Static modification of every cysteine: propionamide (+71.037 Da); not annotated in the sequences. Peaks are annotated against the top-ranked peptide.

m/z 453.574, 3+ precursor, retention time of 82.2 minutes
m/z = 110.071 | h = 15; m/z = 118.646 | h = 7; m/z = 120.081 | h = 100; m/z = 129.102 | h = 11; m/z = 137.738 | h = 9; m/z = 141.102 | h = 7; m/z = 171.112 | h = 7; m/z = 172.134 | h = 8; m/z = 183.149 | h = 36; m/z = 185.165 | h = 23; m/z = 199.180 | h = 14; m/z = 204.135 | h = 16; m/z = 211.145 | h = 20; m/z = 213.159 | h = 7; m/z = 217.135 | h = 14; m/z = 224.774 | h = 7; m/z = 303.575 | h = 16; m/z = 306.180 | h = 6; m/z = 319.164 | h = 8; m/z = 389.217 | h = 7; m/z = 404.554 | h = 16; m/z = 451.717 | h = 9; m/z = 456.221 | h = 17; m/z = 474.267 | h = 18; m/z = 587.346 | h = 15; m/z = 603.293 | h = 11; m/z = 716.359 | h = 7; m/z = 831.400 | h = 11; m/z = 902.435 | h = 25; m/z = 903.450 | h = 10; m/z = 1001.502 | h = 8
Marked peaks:
* 204.14 = y2
* 319.16 = y3
* 456.22 = y4
* 603.29 = y5
* 716.36 = y6
* 831.40 = y7
* 902.44 = y8
* 451.72 = y8^2
* 1001.50 = y9
* 404.55 = y11^3
* 129.10 = y1-18
* 217.14 = a2
* 171.11 = int. VA
* 183.15 = int. PL-28
* 185.17 = int. LV-28
* 211.15 = int. PL
* 213.16 = int. LV
* 110.07 = H immonium
* 120.08 = F immonium
Interpretation: FPLVADLFHDGK
How sure: very high, 99%
Mods: none | Formula: C65H95N15O17 | Monoisotopic mass: 1357.7030 Da | Bonds covered: 9 of 11 | Source protein: Unconventional myosin-Vb (MYO5B, A0A3Q1MKF2) | Observed mass: 1357.700 Da | Order not shown by the fragments: P2-L3, G11-K12

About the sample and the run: The sample under study is from Bos taurus. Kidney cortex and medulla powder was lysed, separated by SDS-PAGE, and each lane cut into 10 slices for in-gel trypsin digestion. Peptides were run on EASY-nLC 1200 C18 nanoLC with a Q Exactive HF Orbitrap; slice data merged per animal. Sample details: strain: German Holstein; material: kidney cortex and medulla; medium: total mixed ration, 15% crude protein. Digestion protease: trypsin. Instrument of acquisition: Q Exactive HF.